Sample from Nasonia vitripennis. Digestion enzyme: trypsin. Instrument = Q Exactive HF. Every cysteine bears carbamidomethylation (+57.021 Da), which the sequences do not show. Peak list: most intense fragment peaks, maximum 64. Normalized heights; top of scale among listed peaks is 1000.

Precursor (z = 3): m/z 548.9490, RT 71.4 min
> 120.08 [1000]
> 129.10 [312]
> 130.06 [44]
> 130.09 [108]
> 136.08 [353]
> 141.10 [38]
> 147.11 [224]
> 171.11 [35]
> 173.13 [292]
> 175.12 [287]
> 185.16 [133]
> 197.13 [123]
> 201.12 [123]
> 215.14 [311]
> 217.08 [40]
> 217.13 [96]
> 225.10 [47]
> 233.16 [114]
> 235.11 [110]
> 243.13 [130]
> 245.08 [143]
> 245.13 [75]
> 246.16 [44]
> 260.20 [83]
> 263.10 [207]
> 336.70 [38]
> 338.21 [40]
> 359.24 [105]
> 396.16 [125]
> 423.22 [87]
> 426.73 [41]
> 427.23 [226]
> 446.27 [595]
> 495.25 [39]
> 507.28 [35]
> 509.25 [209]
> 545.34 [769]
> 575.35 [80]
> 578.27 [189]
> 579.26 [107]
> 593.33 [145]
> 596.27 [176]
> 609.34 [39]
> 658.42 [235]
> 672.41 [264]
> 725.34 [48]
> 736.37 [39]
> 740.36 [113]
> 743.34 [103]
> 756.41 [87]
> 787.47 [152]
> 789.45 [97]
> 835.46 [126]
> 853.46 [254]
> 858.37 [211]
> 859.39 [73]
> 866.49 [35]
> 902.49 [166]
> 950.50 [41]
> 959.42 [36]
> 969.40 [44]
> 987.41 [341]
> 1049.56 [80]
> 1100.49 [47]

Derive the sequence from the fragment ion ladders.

The precursor appears at m/z 548.9490 with charge 3+; its neutral mass is 1643.825 Da.

y series, reading in from the C-terminus, initial value water plus a proton (19.018):
y1 175.12: +156.10 = R
y2 246.16: +71.04 = A
y3 359.24: +113.08 = L/I
y4 446.27: +87.03 = S
y5 545.34: +99.07 = V
y6 658.42: +113.08 = L/I
y7 787.47: +129.05 = E
y8 902.49: +115.02 = D
y9 1049.56: +147.07 = F
MH+ exceeds the last y ion by 595.27, corresponding to a gap that this step does not resolve

In the b series, reading runs from the N-terminus and begins at a proton (1.007):
b2 225.10: +224.09 = a gap that may be H + S (this step gives no order)
b4 396.16: +171.06 = a gap that may be G + N (this step gives no order)
b5 509.25: +113.09 = L/I
b6 596.27: +87.02 = S
b7 743.34: +147.07 = F
b8 858.37: +115.03 = D
b9 987.41: +129.04 = E
b10 1100.49: +113.08 = L/I

Reading, N- to C-terminus: [gap 224.09][gap 171.06]LSFDELVSLAR (unresolved stretches are given as masses). L = Leu or Ile.

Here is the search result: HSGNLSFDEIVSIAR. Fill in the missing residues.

HS weighs 224.091, for the gap of 224.09.
GN weighs 171.064, for the gap of 171.06.
Whole peptide: calculated 1643.827 Da, measured 1643.825.

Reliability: 99%
Fragment annotation:
120.08: imm F
173.13: int(LS-CO)
175.12: y1
201.12: int(LS)
215.14: int(EI-CO)
217.08: int(DE-CO)
225.10: b2
235.11: int(SF)
243.13: int(EI)
245.08: int(DE)
246.16: y2
263.10: int(FD)
359.24: y3
396.16: b4
446.27: y4
509.25: b5
545.34: y5
578.27: b6-H2O
596.27: b6
658.42: y6
725.34: b7-H2O
743.34: b7
787.47: y7
858.37: b8
902.49: y8
959.42: a9
969.40: b9-H2O
987.41: b9
1049.56: y9
1100.49: b10